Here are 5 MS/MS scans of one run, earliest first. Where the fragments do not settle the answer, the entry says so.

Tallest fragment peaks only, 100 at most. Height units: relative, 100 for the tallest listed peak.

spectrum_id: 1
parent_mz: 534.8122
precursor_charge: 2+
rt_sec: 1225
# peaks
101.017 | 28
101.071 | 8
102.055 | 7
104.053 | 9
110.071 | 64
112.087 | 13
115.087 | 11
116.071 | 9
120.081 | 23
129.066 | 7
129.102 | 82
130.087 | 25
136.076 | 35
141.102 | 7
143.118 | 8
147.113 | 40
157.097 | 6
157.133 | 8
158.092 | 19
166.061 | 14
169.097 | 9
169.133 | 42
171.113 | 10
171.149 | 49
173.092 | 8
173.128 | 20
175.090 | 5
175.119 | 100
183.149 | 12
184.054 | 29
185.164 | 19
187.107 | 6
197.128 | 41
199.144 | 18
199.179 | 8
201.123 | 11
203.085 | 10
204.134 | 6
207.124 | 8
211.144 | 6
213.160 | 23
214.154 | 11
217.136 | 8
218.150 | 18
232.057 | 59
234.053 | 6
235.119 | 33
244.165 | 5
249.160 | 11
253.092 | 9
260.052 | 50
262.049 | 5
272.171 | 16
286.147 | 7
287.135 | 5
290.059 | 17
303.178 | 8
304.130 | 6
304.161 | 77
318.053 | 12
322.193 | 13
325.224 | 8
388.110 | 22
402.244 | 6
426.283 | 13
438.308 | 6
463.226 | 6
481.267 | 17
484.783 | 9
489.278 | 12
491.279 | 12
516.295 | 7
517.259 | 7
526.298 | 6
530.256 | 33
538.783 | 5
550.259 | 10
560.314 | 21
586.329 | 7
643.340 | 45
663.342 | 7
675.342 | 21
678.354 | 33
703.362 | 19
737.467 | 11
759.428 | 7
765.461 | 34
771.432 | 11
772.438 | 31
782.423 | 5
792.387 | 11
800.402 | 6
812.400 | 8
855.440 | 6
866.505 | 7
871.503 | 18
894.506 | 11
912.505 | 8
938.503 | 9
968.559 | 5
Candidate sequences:
- VIGRLEPER	unlikely, 25%
- VIGRLPEER	unlikely, 15%
- none of these	possible, 60%
Two adjacent residues could be the other way round.
Annotation, assuming the first:
102.055	imm(E)
112.087	imm(R-NH3)
158.092	y1-NH3
175.119	y1
185.164	a2
213.160	b2
286.147	y2-H2O
287.135	y2-NH3
304.161	y2
426.283	b4
526.298	parent-NH3++
530.256	y4
643.340	y5
737.467	a7
765.461	b7
866.505	a8
894.506	b8

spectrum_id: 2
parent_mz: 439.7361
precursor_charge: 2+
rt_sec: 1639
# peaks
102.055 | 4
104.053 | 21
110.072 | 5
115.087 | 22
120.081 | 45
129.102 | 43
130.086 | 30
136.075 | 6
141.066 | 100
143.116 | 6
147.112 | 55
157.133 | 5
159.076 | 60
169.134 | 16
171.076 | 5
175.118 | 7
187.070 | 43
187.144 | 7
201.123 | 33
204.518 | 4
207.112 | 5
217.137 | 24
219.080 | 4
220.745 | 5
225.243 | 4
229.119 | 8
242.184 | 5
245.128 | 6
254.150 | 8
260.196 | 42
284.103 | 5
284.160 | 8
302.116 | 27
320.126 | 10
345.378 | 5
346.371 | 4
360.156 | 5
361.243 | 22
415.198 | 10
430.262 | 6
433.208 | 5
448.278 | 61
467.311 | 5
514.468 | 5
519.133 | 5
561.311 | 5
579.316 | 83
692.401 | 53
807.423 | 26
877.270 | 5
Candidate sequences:
- ADIMSTLK	confident, 99%
Modifications: none; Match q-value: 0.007
Annotation:
104.053	imm(M)
129.102	y1-H2O
130.086	y1-NH3
147.112	y1
159.076	a2
187.070	b2
201.123	int DI-CO
219.080	int MS
229.119	int DI
242.184	y2-H2O
260.196	y2
302.116	int MST-H2O
320.126	int MST
360.156	int DIM
361.243	y3
430.262	y4-H2O
433.208	int IMST
448.278	y4
561.311	y5-H2O
579.316	y5
692.401	y6
807.423	y7

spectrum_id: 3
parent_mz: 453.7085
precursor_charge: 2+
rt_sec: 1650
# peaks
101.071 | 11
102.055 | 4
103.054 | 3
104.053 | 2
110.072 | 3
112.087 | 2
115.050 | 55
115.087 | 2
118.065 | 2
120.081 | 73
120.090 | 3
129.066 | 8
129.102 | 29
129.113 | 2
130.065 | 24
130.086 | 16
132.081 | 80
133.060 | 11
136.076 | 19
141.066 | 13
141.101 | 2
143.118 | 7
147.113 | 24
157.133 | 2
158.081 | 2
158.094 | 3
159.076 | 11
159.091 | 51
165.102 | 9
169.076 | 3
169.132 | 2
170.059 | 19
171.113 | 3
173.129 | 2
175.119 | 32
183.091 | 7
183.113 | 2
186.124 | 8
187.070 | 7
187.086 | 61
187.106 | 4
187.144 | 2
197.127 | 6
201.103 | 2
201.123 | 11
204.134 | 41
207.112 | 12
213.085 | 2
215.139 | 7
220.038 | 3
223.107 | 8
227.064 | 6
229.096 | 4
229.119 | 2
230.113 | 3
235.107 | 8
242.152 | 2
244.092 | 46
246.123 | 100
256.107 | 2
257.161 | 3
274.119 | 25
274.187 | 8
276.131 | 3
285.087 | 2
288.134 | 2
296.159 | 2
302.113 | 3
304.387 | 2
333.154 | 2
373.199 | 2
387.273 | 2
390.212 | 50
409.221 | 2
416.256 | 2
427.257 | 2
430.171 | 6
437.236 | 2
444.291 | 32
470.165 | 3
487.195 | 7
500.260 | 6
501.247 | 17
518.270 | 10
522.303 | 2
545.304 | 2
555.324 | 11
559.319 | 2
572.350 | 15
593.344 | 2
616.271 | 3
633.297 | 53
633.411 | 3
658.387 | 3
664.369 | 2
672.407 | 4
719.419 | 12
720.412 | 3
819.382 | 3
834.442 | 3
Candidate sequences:
- SWDQWGK	probable, 95%
Modifications: none; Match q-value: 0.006
Annotation:
101.071	imm(Q)
129.102	y1-H2O
130.086	y1-NH3
147.113	y1
159.091	imm(W)
186.124	y2-H2O
187.106	y2-NH3
204.134	y2
246.123	a2
256.107	b2-H2O
274.119	b2
390.212	y3
430.171	int WDQ
487.195	int DQWG
500.260	y4-H2O
501.247	y4-NH3
518.270	y4
616.271	y5-NH3
633.297	y5
819.382	y6

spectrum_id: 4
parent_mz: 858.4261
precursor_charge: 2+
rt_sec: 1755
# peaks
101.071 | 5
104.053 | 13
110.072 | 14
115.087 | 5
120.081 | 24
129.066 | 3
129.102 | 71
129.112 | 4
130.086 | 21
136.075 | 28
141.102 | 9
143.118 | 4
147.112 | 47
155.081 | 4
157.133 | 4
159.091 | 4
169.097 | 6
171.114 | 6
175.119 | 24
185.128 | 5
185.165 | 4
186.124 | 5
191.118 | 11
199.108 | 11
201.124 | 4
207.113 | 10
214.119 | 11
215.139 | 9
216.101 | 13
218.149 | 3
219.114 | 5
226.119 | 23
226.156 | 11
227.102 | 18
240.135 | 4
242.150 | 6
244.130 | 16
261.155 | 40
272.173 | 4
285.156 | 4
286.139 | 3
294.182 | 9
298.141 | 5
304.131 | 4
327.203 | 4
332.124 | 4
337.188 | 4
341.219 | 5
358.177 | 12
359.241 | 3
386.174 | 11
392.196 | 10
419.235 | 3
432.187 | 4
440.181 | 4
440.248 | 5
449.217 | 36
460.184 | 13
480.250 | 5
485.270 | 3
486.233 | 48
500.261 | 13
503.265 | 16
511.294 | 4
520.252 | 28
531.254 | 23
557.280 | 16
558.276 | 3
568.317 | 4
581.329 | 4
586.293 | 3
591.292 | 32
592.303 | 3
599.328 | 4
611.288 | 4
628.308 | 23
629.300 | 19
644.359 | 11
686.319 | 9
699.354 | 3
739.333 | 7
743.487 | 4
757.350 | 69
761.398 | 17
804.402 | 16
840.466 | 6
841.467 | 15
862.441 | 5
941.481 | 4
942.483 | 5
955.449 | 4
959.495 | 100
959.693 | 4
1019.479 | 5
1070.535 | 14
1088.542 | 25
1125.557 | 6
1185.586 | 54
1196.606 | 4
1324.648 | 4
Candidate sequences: no peptide assigned

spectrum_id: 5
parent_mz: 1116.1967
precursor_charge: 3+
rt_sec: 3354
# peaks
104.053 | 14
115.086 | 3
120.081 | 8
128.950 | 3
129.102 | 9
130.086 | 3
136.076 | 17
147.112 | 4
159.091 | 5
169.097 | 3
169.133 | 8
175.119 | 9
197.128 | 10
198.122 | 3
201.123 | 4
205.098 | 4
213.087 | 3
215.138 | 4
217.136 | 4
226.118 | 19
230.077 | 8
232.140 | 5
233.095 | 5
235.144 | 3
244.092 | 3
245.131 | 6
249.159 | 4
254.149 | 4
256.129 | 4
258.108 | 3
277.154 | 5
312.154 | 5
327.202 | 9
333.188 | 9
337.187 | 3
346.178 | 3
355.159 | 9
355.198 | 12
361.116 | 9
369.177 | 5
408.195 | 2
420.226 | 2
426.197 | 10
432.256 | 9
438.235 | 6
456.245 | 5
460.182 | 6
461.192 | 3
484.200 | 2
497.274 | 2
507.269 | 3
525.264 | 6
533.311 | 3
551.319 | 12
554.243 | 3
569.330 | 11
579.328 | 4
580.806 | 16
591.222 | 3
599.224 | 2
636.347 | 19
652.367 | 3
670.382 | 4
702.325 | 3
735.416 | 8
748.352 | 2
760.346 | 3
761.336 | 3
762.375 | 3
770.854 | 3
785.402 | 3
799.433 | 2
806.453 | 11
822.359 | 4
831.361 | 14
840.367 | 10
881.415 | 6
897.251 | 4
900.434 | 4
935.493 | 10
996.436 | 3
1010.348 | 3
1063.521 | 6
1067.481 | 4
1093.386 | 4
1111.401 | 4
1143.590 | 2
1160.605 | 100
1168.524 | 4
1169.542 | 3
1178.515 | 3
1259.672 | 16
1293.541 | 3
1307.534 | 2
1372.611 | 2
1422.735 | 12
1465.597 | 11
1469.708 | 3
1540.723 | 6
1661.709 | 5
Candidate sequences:
- TGPVTITDDYDDGDLTMLYVPQEAVGFVTGR isolated at M+1	probable, 90%
Modifications: none
Annotation:
104.053	imm(M)
120.081	imm(F)
136.076	imm(Y)
169.133	int PV-CO
175.119	y1
197.128	int PV
198.122	int PQ-CO
201.123	int VT
205.098	int GF
215.138	int TI
217.136	int ML-CO
226.118	int PQ
232.140	y2
233.095	int TM
245.131	int ML
249.159	int LY-CO
254.149	int GPV
256.129	b3
258.108	int QE
277.154	int LY
327.202	a4
333.188	y3
337.187	b4-H2O
346.178	int LTM
355.159	int PQE
355.198	b4
408.195	int MLY
426.197	int PQEA
432.256	y4
438.235	b5-H2O
456.245	b5
525.264	int PQEAV
551.319	b6-H2O
569.330	b6
579.328	y5
580.806	y11++
636.347	y6
652.367	b7-H2O
670.382	b7
735.416	y7
785.402	b8
806.453	y8
900.434	b9
935.493	y9
1160.605	y11
1178.515	b11
1259.672	y12
1293.541	b12
1422.735	y13
1465.597	b14
1661.709	b16-H2O

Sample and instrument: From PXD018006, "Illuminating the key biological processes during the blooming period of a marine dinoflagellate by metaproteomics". Species of origin: Prorocentrum donghaiense. Metaproteomic comparison of field-collected cells of the bloom-forming marine dinoflagellate Prorocentrum donghaiense at non-bloom, mid-bloom and late-bloom stages, asking how high biomass growth is sustained under low CO2 and inorganic nutrients. The deposited runs appear to be high-pH fractions of peptide samples. Conditions of this sample: material: cells (field phytoplankton); setting: coastal sea, dinoflagellate bloom area; extract: tryptic peptides, high-pH reversed-phase fraction. Proteolytic enzyme: trypsin. Mass spectrometer: Q Exactive HF. Fragmentation method: HCD.